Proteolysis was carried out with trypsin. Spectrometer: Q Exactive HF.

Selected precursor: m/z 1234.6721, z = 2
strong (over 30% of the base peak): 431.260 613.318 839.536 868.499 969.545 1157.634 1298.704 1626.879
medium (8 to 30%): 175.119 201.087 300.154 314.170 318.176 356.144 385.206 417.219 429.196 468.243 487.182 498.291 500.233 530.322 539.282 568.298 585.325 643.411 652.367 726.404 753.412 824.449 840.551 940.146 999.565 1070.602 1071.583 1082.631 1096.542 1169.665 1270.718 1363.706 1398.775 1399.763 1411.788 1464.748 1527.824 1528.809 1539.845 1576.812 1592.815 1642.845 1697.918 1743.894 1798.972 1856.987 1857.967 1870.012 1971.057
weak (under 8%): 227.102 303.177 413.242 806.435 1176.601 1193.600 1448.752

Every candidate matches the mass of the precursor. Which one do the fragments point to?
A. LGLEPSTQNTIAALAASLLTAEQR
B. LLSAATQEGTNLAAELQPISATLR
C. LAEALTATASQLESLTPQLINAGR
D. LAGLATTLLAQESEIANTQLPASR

Chosen: C (LAEALTATASQLESLTPQLINAGR). Looking at matched b and y ions, we get 3 for A, 1 for B, 17 for C and 3 for D.

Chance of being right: 0.99
Peaks accounted for: 868.499 = y8, 969.545 = y9, 1298.704 = y12, 1626.879 = y15, 1169.665 = y11, 417.219 = y4, 1411.788 = y13, 1798.972 = y17, 385.206 = b4, 1971.057 = y19, 1082.631 = y10, 314.170 = b3, 1539.845 = y14, 175.119 = y1, 1870.012 = y18, 652.367 = b7-H2O, 201.087 = int AE, 824.449 = b9-H2O, 753.412 = b8-H2O, 498.291 = b5, 303.177 = y3